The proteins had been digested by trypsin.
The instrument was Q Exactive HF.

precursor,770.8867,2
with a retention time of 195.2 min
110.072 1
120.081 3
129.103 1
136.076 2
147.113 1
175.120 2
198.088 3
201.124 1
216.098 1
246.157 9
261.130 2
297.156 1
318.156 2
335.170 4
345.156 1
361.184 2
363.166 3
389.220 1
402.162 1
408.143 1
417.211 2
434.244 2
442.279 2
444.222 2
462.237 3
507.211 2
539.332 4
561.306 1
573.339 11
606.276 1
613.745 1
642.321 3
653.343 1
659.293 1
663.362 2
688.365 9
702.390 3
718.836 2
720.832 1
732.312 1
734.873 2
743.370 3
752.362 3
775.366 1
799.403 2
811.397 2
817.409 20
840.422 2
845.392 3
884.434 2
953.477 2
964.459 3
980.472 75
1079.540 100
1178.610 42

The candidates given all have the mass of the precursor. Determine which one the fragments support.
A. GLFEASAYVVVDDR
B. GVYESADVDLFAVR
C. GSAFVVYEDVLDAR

Option C. Totals of matched b and y ions: 2 for A, 1 for B and 13 for C.

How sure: 0.99
Peak identities: 175.120: y1 +R, 246.157: y2 +A, 361.184: y3 +D, 573.339: y5 +VL, 688.365: y6 +D, 817.409: y7 +E, 980.472: y8 +Y, 1079.540: y9 +V, 1178.610: y10 +V, 216.098: b3 +GSA, 363.166: b4 +F, 462.237: b5 +V, 561.306: b6 +V, 799.403: y7-H2O, 198.088: b3-H2O, 345.156: b4-H2O, 444.222: b5-H2O, 335.170: a4, 434.244: a5, 408.143: internal YED, 507.211: internal VYED, 120.081: immonium F, 136.076: immonium Y